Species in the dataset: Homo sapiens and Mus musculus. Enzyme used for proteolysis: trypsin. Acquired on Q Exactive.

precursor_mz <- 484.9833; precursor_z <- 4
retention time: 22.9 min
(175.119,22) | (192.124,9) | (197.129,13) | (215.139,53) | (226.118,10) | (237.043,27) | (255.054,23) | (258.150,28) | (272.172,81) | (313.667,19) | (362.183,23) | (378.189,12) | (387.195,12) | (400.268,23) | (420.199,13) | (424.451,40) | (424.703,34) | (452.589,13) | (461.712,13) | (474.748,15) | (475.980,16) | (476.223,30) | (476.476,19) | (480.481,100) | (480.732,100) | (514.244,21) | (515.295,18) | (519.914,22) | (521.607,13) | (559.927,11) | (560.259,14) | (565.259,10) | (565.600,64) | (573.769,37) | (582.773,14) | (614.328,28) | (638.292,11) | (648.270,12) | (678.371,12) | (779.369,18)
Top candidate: EIHQQRQEDEEDKPR
Match confidence: near certain
Mods: none
Formula: C78H125N27O31
Bond coverage: 7 of 14
Source protein: Solute carrier family 38 member 10 (SLC38A10, Q9HBR0)
Residues: 732-746
Taxon: Homo sapiens
Measured neutral mass: 1935.904 Da
Stretches of unproven order: E1-I2, Q4-D9
Marked peaks:
175.119 y(1)
272.172 y(2)
400.268 y(3)
515.295 y(4)
258.150 y(4)²⁺
387.195 y(6)²⁺
779.369 y(12)²⁺
519.914 y(12)³⁺
565.600 y(13)³⁺
424.451 y(13)⁴⁺
582.773 b(9)²⁺
192.124 y(3)-NH3²⁺
313.667 y(5)-H2O²⁺
378.189 y(6)-H2O²⁺
362.183 b(3)-H2O
573.769 b(9)-H2O²⁺
638.292 b(10)-H2O²⁺
215.139 a(2)
480.481 prec-H2O⁴⁺
480.732 prec-NH3⁴⁺
424.703 y(13)⁴⁺ M+1